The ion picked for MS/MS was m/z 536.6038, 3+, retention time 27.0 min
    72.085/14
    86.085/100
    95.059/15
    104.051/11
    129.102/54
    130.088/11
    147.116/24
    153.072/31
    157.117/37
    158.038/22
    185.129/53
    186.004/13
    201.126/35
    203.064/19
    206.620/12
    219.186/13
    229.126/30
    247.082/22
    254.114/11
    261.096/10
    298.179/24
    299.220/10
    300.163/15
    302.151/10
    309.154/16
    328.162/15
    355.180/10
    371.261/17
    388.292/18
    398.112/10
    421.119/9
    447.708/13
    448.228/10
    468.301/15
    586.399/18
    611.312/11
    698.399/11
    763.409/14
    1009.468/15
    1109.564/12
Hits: {"SDLALVDMMEDKLK": "99%"}
Modified residues: none | Formula: C68H118N16O24S2 | Mass error: -3.1 ppm | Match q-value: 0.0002 | Protein match: L-lactate dehydrogenase (LOC411188, A0A7M7TFA8) | Location: 49-62 | Measured neutral mass: 1606.790 Da | Specificity: one end was not made by the enzyme | Residues the ladder does not order: S1-D2, L3-A4, L5-V6, M9-D11, K12-L13
Assigned peaks:
    72.085/14 "unknown"
    86.085/100 "unknown"
    95.059/15 "unknown"
    104.051/11 "M immonium"
    129.102/54 "y1-H2O+"
    130.088/11 "y1-NH3+"
    147.116/24 "y1+"
    153.072/31 "unknown"
    157.117/37 "unknown"
    158.038/22 "unknown"
    185.129/53 "unknown"
    186.004/13 "unknown"
    201.126/35 "unknown"
    203.064/19 "b2+"
    206.620/12 "unknown"
    219.186/13 "unknown"
    229.126/30 "unknown"
    247.082/22 "unknown"
    254.114/11 "unknown"
    261.096/10 "unknown"
    298.179/24 "unknown"
    299.220/10 "unknown"
    300.163/15 "unknown"
    302.151/10 "unknown"
    309.154/16 "unknown"
    328.162/15 "unknown"
    355.180/10 "unknown"
    371.261/17 "y3-NH3+"
    388.292/18 "y3+"
    398.112/10 "unknown"
    421.119/9 "unknown"
    447.708/13 "y7++"
    448.228/10 "unknown"
    468.301/15 "unknown"
    586.399/18 "unknown"
    611.312/11 "y10++"
    698.399/11 "unknown"
    763.409/14 "y6+"
    1009.468/15 "y8+"
    1109.564/12 "unknown"

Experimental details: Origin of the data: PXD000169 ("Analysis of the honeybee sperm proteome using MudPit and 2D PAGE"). The biological source of the sample is Apis mellifera. The study catalogues the proteins of honeybee sperm. Sperm was separated from seminal fluid of pooled ejaculates from sexually mature males and analysed by 2D PAGE with LC-MS of spots and by gel-free MudPIT. The sample: material: sperm; time: adult male, 2-3 weeks after emergence; method: MudPIT, strong cation exchange then C18, Agilent QTOF. Enzymatic digestion was performed using trypsin.